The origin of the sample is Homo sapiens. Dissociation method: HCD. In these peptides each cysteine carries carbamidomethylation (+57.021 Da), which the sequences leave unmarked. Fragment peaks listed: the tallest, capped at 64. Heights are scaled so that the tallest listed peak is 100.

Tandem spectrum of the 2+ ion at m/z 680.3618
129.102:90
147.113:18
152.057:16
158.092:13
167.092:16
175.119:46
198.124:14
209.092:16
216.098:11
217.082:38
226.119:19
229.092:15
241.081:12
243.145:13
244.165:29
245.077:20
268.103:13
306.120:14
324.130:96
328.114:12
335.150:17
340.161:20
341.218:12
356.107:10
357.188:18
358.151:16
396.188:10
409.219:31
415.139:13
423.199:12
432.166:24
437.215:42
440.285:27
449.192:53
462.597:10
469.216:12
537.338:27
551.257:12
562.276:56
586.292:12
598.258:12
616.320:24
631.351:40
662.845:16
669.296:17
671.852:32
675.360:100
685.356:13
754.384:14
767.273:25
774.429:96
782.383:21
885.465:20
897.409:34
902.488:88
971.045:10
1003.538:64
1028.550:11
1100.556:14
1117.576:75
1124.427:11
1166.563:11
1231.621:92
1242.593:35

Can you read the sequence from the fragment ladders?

The precursor, m/z 680.3618 with charge state 2+, has neutral mass 1358.709 Da.

y series, read from the C-terminus, starting from water plus a proton (19.018):
y1 175.119: +156.101 = R
y2 335.150: +160.031 = C(+57.02)
y3 449.192: +114.042 = N
y4 562.276: +113.084 = L/I
y5 675.360: +113.084 = L/I
y6 774.429: +99.069 = V
y7 902.488: +128.059 = Q
y8 1003.538: +101.050 = T
y9 1117.576: +114.038 = N
y10 1231.621: +114.045 = N
Final y -> MH+: 128.10 = K

b series | from N-terminus | start H+ (1.007):
b2 243.145: +242.138 = possibly E + L/I, or K + N
b3 357.188: +114.043 = N
b5 586.292: +229.104 = possibly Q + T
b6 685.356: +99.064 = V

This spectrum was matched to KNNTQVLINCR, which has a computed mass of 1358.709 Da. Caveat: nothing in these steps tells L from I.

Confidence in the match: 0.99
Matched peaks: 675.36 [y5] | 774.43 [y6] | 1231.62 [y10] | 902.49 [y7] | 1117.58 [y9] | 1003.54 [y8] | 562.28 [y4] | 449.19 [y3] | 175.12 [y1] | 671.85 [precursor-NH3(2+)] | 440.29 [int. VLIN] | 432.17 [y3-NH3] | 885.47 [y7-NH3] | 340.16 [b3-NH3] | 226.12 [b2-NH3] | 357.19 [b3] | 335.15 [y2] | 229.09 [int. NN] | 1100.56 [y9-NH3] | 243.15 [b2] | 685.36 [b6] | 158.09 [y1-NH3] | 341.22 [int. QVL] | 586.29 [b5] | 216.10 [int. NT]